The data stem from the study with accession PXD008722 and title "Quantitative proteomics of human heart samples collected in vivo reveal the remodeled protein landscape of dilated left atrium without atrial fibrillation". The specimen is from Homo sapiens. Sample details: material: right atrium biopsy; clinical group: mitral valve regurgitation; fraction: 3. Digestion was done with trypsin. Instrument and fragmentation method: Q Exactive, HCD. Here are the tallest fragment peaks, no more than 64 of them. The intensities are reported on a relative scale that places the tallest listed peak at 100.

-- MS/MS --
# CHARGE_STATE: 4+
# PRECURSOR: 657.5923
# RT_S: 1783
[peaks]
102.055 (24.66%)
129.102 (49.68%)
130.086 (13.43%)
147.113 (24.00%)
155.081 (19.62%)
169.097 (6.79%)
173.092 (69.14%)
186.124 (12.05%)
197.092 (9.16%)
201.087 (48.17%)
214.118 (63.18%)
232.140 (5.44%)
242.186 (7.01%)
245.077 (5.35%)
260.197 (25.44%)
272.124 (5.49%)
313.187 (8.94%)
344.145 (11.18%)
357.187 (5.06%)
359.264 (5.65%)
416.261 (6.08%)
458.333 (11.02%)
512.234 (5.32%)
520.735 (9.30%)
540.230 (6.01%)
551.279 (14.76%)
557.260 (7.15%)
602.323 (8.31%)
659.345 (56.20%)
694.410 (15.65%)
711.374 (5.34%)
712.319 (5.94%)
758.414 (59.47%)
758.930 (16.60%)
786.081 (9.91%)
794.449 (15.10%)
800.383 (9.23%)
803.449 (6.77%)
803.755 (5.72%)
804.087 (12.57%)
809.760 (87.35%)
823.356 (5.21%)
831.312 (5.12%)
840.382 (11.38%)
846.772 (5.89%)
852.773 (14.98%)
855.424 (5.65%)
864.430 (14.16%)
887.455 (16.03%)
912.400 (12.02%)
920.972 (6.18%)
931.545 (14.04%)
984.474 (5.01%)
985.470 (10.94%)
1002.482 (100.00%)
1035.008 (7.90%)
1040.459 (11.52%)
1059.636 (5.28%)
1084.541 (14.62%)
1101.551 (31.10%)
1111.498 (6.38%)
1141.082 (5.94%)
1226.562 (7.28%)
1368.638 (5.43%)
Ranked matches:
1. AEAERPEEQAEASGLKKETDVVLK (near certain, 99%)
Monoisotopic mass: 2626.3450 Da; Error: -1.9 ppm; Explained intensity: 46%; Cleavages seen: 14 of 23; Protein: A-kinase anchor protein 12 (AKAP12, Q02952); Position in protein: 1072-1095; Organism: Homo sapiens; Neutral mass: 2626.340 Da; Order not shown by the fragments: E4-E8, A12-L15, E18-D20
Peak identities:
  102.055 imm(E)
  129.102 y1-H2O
  130.086 y1-NH3
  147.113 y1
  173.092 a2
  201.087 b2
  242.186 y2-H2O
  260.197 y2
  272.124 b3
  357.187 internal-AER
  359.264 y3
  458.333 y4
  520.735 b9++
  694.410 y13++
  758.930 y14++
  786.081 y21+++
  794.449 y15++
  803.449 y7
  809.760 y22+++
  852.773 y23+++
  912.400 b8
  931.545 y8
  1040.459 b9
  1059.636 y9
  1111.498 b10